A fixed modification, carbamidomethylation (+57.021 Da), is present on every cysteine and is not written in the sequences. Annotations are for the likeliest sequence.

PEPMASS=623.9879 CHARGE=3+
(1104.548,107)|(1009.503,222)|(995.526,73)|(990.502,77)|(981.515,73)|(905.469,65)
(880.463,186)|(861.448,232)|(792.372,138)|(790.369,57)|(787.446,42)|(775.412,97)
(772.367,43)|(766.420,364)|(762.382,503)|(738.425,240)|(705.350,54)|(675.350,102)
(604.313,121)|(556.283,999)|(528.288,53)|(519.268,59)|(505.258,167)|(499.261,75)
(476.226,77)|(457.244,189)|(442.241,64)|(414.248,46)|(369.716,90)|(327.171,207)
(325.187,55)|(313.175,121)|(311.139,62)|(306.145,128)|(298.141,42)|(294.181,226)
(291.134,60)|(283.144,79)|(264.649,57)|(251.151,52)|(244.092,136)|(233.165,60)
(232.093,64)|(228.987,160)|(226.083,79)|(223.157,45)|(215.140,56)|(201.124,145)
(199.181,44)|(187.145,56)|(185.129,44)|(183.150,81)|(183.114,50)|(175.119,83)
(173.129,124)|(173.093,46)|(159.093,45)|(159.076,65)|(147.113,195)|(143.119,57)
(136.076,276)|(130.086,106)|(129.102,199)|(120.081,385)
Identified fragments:
147.113	y1+ +K
294.181	y2+ +F
457.244	y3+ +Y
604.313	y4+ +F
675.350	y5+ +A
762.382	y6+ +S
861.448	y7+ +V
442.241	b4+
499.261	b5+ +G
556.283	b6+ +G
327.171	b7++ +P
766.420	b8+ +L
880.463	b9+ +N
1009.503	b10+ +E
505.258	b10++
129.102	y1-H2O+
130.086	y1-NH3+
414.248	a4+
528.288	a6+
738.425	a8+
981.515	a10+
159.076	internal SA
226.083	internal NE-H2O
244.092	internal NE
283.144	internal FY-CO
306.145	internal SAF
311.139	internal FY
325.187	internal PLN
120.081	Imm-F
136.076	Imm-Y
Proposed peptides:
#1 DRGIGGPLNEVSAFYFK (very high)
PTMs: none | Calculated monoisotopic mass: 1868.9421 Da | Mass error: -0.1 ppm | Stretches of unproven order: D1-I4

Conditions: Recorded for this sample: organism: Metallosphaera javensis and Candidatus Micrarchaeota ARM-1; material: whole cells; treatment: co-culture with symbiont ARM-1. The protease used was trypsin. Instrument and fragmentation method: Orbitrap Exploris 480, HCD.